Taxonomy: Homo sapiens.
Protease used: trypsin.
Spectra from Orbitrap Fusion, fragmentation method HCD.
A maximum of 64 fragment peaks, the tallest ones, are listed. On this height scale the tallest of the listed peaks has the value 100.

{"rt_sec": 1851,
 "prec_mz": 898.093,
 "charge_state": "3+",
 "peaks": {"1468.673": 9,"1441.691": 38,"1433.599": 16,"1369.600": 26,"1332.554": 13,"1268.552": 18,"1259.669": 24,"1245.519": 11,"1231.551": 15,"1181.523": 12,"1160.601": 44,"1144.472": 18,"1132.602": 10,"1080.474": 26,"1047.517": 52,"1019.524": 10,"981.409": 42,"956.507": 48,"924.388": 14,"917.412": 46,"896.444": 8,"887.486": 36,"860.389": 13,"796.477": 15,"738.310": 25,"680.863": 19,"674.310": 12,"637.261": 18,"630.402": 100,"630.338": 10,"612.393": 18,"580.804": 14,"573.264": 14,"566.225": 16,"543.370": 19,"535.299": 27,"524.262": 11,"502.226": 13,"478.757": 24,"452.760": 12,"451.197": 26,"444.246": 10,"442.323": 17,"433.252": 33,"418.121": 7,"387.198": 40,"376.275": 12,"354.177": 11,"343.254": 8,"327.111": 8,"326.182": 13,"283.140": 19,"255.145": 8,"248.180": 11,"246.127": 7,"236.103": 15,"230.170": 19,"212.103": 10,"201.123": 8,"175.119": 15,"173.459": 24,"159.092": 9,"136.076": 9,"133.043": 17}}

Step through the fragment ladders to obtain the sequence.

A precursor at m/z 898.093 with charge 3+ means a neutral mass of 2691.257 Da.

With water plus a proton (19.018) as the starting point, the y ladder from the C-terminus reads:
y1 175.119: +156.101 = R
y3 451.197: +276.078 = a gap that could be E + M(+15.99)
y4 566.225: +115.028 = a mass that would fit D
y5 637.261: +71.036 = A
y6 738.310: +101.049 = T
y7 924.388: +186.078 = W
y8 981.409: +57.021 = G
y9 1144.472: +163.063 = Y
y10 1245.519: +101.047 = T
y11 1332.554: +87.035 = S
y12 1433.599: +101.045 = T
MH+ - last y ion: 1258.67 = an unread stretch

b series, N-terminal end first, starting from the mass of a proton (1.007):
b1 343.254: +342.247 = L/I with the terminal +229.16
b2 442.323: +99.069 = V
b3 543.370: +101.047 = T
b4 630.402: +87.032 = S
b6 887.486: +257.084 = a gap that could be C(+57.02) + P, or E + Q
b7 1047.517: +160.031 = C(+57.02)
b8 1160.601: +113.084 = L/I
b9 1259.669: +99.068 = V

These steps get as far as (tmt)-LVTS[gap 257.084]C(cam)LVTSTYGWTA[gap 115.028][gap 276.078]R, leaving the gaps open. Leu and Ile weigh the same, so both are written L.

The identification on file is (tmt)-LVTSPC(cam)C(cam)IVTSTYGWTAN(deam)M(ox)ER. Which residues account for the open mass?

257.084: PC(cam), 257.083 by calculation
115.028: N(deam), 115.027 by calculation
276.078: M(ox)E, 276.078 by calculation
Total: 2691.255 Da calculated, 2691.257 Da from the precursor.

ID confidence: high
Labelled peaks:
y1: 175.119
y3: 451.197
y4: 566.225
y5: 637.261
y6: 738.310
y7: 924.388
y8: 981.409
y9: 1144.472
y10: 1245.519
y11: 1332.554
y12: 1433.599
b1: 343.254
b2: 442.323
b3: 543.370
b4: 630.402
b6: 887.486
b7: 1047.517
b8: 1160.601
b9: 1259.669
y3-64: 387.198
y4-64: 502.226
y5-64: 573.264
y6-64: 674.310
y7-64: 860.389
y8-64: 917.412
y9-64: 1080.474
y10-64: 1181.523
y11-64: 1268.552
y12-64: 1369.600
y13-64: 1468.673
b4-18: 612.393
a7: 1019.524
a8: 1132.602
internal VT: 201.123
internal PC(cam)C(cam): 418.121
imm C(cam): 133.043
imm Y: 136.076
imm W: 159.092
intact tag: 230.170